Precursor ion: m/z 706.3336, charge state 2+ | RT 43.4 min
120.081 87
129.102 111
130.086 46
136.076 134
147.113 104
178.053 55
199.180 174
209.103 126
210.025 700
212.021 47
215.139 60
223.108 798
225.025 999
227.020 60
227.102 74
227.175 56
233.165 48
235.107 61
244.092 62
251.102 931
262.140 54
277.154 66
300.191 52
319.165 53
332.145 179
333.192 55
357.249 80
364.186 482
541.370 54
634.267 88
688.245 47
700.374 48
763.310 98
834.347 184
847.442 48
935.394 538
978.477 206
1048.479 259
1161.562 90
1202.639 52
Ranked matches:
* SYLITAENEEDK	0.99
Formula: C60H94N14O25; Calculated monoisotopic mass: 1410.6515 Da; Matched intensity: 58%; Bond coverage: 8 of 11; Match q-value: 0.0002; Protein match: PH domain-containing protein (PLOB_00045890, A0ABN8PMJ3); Location: 172-183; Taxon: Porites lobata; Precursor neutral mass: 1410.653 Da
Labelled peaks:
147.11  y1 +K
262.14  y2 +D
634.27  y5 +NEE
763.31  y6 +E
834.35  y7 +A
935.39  y8 +T
1048.48  y9 +I
1161.56  y10 +L
251.10  b2 +SY
364.19  b3 +L
129.10  y1-H2O
130.09  y1-NH3
223.11  a2
199.18  LI-CO internal
215.14  IT internal
227.18  LI internal
244.09  EN internal
277.15  YL internal
136.08  Imm-Y

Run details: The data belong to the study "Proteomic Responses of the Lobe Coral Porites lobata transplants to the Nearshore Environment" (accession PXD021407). The sample originates from Porites lobata. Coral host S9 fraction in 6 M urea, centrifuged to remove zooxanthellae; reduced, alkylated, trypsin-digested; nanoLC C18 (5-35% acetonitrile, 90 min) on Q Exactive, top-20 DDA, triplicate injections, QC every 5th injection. Proteins were digested with trypsin. Fragmentation by HCD; spectra measured on Q Exactive.